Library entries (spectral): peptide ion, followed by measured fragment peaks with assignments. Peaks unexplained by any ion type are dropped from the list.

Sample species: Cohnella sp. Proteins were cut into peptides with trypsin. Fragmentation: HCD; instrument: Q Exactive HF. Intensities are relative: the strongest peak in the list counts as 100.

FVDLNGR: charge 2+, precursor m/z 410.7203
    112.087 | 3% [imm. R-NH3]
    120.081 | 100% [imm. F]
    158.093 | 2% [y1-NH3]
    175.119 | 11% [y1]
    201.124 | 5% [int DL-CO]
    219.149 | 74% [a2]
    229.119 | 3% [int DL]
    232.140 | 3% [y2]
    247.144 | 8% [b2]
    329.156 | 4% [y3-NH3]
    346.186 | 5% [y3]
    459.269 | 23% [y4]
    557.270 | 4% [y5-NH3]
    574.295 | 96% [y5]
    673.361 | 17% [y6]
Match probability: 99%

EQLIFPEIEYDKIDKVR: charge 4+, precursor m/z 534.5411
    102.055 | 19% [a1]
    120.081 | 91% [imm. F]
    136.076 | 19% [imm. Y]
    175.119 | 18% [y1]
    199.108 | 14% [int PE-CO]
    199.181 | 25% [int LI-CO]
    215.139 | 14% [int EI-CO]
    217.133 | 8% [int FP-CO]
    225.123 | 7% [int EI-H2O]
    227.103 | 37% [int PE]
    227.176 | 19% [int LI]
    233.165 | 18% [int IF-CO]
    240.098 | 41% [b2-H2O]
    243.133 | 13% [int EI]
    245.128 | 7% [int FP]
    258.108 | 24% [b2]
    261.160 | 8% [int IF]
    340.187 | 10% [int PEI]
    353.181 | 48% [b3-H2O]
    371.192 | 32% [b3]
    374.170 | 9% [int FPE]
    379.749 | 16% [y6++]
    402.283 | 19% [y3]
    437.258 | 9% [y7++]
    466.267 | 18% [b4-H2O]
    484.277 | 20% [b4]
    502.272 | 100% [y12+++]
    517.313 | 24% [y4]
    518.794 | 38% [y8++]
    551.294 | 41% [y13+++]
    574.309 | 26% [y9-H2O++]
    583.316 | 52% [y9++]
    630.394 | 25% [y5]
    631.339 | 20% [b5]
    639.856 | 69% [y10++]
    695.372 | 23% [y11-H2O++]
    704.376 | 37% [y11++]
    752.904 | 92% [y12++]
    758.483 | 9% [y6]
    826.439 | 26% [y13++]
    873.516 | 13% [y7]
    1036.574 | 11% [y8]
    1165.621 | 10% [y9]
Match probability: 99%

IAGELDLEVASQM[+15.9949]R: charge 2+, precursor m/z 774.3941
    101.072 | 11% [imm. Q]
    129.066 | 13% [int AG]
    157.134 | 42% [a2]
    171.114 | 14% [int VA]
    175.120 | 38% [y1]
    185.129 | 74% [b2]
    187.072 | 35% [int GE]
    229.120 | 11% [int LD]
    242.151 | 38% [b3]
    243.134 | 12% [int EL]
    258.109 | 45% [int AGE]
    300.156 | 30% [int GEL]
    322.155 | 10% [y2]
    343.197 | 32% [a4]
    371.193 | 98% [b4]
    415.185 | 19% [int GELD]
    450.213 | 10% [y3]
    456.284 | 17% [a5]
    473.247 | 19% [y4-CH4SO]
    484.276 | 11% [b5]
    537.245 | 65% [y4]
    544.286 | 29% [y5-CH4SO]
    599.305 | 35% [b6]
    608.282 | 100% [y5]
    643.351 | 29% [y6-CH4SO]
    707.353 | 87% [y6]
    712.389 | 11% [b7]
    836.391 | 85% [y7]
    949.475 | 55% [y8]
    1000.505 | 42% [y9-CH4SO]
    1064.509 | 99% [y9]
    1113.594 | 27% [y10-CH4SO]
    1177.586 | 47% [y10]
    1299.648 | 16% [y12-CH4SO]
    1306.634 | 10% [y11]
    1363.657 | 26% [y12]
Match probability: 99%